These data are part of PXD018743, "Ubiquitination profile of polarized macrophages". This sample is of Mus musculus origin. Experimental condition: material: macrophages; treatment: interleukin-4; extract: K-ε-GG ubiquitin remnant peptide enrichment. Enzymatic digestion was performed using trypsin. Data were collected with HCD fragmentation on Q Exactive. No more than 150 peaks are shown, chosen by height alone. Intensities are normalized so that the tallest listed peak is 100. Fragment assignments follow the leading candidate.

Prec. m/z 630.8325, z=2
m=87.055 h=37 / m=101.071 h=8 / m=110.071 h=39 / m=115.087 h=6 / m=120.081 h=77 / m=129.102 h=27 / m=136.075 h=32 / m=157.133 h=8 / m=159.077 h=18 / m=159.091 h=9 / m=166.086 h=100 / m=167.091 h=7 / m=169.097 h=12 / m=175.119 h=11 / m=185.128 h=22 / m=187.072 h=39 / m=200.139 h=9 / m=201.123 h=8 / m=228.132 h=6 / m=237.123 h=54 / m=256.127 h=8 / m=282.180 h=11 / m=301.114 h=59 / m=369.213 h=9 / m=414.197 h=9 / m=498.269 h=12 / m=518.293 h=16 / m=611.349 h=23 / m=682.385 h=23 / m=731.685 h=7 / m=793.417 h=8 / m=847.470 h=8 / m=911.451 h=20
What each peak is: 166.086 is y1; 120.081 is F immonium; 301.114 is b3; 237.123 is y2; 187.072 is b2; 87.055 is N immonium; 185.128 is int. AL; 911.451 is b8; 159.077 is a2; 518.293 is y5; 498.269 is int. K[GG]SPA; 169.097 is int. PA; 282.180 is int. PAL; 369.213 is int. SPAL; 200.139 is int. NI-CO; 414.197 is b4; 847.470 is y7; 256.127 is int. SPA; 157.133 is int. AL-CO; 167.091 is y1 M+1; 228.132 is int. NI
Best hit: DANIK[GG]SPALAF
Estimated confidence: 99%
Modified residues: a diglycine remnant of ubiquitin on K5
Formula: C56H89N15O18
Precursor mass error: -0.4 ppm
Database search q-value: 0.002
Observed mass: 1259.650 Da
Termini: one end was not made by the enzyme
Order not fixed by the main ion series: D1-A2, K5-S6, P7-A8